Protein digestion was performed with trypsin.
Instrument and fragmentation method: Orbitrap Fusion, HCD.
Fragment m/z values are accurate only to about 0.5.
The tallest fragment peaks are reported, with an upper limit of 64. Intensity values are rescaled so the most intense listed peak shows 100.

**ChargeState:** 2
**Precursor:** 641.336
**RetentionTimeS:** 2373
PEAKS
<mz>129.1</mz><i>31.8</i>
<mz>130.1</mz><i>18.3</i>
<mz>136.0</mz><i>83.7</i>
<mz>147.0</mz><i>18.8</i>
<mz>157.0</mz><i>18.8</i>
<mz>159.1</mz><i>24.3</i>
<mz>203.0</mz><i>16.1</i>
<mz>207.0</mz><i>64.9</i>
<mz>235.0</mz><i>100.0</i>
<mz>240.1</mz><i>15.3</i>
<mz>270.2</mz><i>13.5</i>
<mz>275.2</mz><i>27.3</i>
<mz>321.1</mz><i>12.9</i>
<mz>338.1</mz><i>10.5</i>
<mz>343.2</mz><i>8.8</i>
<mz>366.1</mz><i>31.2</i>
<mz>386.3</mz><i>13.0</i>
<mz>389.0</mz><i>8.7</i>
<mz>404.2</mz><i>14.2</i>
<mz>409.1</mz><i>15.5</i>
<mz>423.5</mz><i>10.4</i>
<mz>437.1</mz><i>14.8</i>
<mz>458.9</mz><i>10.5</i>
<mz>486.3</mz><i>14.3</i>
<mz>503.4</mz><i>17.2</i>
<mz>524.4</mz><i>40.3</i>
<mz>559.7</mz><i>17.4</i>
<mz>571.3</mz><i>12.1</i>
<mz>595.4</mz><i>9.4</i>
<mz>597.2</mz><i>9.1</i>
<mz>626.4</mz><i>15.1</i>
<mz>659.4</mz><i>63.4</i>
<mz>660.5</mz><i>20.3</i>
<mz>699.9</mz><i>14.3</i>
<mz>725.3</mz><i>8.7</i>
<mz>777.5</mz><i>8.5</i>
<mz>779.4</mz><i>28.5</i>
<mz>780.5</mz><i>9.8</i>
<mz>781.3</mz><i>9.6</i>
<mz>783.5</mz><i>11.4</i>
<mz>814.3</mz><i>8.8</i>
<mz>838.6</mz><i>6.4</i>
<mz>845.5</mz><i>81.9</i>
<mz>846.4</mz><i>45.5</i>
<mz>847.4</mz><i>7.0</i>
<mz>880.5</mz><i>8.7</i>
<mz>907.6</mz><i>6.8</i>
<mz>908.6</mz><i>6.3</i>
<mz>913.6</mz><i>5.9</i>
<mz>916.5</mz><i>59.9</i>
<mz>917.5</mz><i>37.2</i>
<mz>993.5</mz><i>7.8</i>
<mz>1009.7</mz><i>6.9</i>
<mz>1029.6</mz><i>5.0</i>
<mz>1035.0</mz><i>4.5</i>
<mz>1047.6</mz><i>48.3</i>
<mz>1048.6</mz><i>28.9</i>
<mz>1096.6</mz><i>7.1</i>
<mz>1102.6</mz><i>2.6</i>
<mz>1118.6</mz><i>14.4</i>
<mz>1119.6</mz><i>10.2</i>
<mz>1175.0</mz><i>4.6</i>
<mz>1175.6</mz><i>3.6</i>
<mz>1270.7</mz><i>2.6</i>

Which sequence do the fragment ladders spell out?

The precursor's neutral mass is 1280.657 Da, given m/z 641.336 and charge 2+.

Reading the y ions from the C-terminus, with water plus a proton (19.018) as the start:
y1 147.0: +128.0 = K/Q
y2 275.2: +128.2 = K/Q
y3 404.2: +129.0 = E
y4 503.4: +99.2 = V
y 659.4: +156.0 = a gap (could be R, or G + V, in either order)
y 845.5: +186.1 = W
y 916.5: +71.0 = A
y 1047.6: +131.1 = M
y 1118.6: +71.0 = A
Final y -> MH+: 163.1 = Y

We read the b series from the N-terminus, starting from a proton (1.007):
b 235.0: +234.0 = a gap of unknown composition
b 366.1: +131.1 = M
b 437.1: +71.0 = A
b 779.4: +342.3 = a gap (could be R + W, in either order)

Reading, N- to C-terminus: YAMAW<gap 156.0>VE(K/Q)(K/Q) (unresolved stretches are given as masses).

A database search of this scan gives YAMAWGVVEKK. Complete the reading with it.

The gap of 156.0 is GV, calculated 156.090.
The whole peptide comes to 1280.659 Da, against 1280.657 measured.

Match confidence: 99%
Matched peaks: y1+ (147.0) | y2+ (275.2) | y3+ (404.2) | y4+ (503.4) | y6+ (659.4) | y7+ (845.5) | y7++ (423.5) | y8+ (916.5) | y8++ (458.9) | y9+ (1047.6) | y9++ (524.4) | y10+ (1118.6) | b2+ (235.0) | b3+ (366.1) | b4+ (437.1) | b7+ (779.4) | y1-H2O+ (129.1) | y3-H2O+ (386.3) | y4-NH3+ (486.3) | y9-H2O+ (1029.6) | a2+ (207.0) | a3+ (338.1) | a4+ (409.1) | immonium W (159.1) | y6+ isotope (660.5) | b7+ isotope (780.5) | y7+ isotope (846.4) | y8+ isotope (917.5) | y9+ isotope (1048.6) | y10+ isotope (1119.6)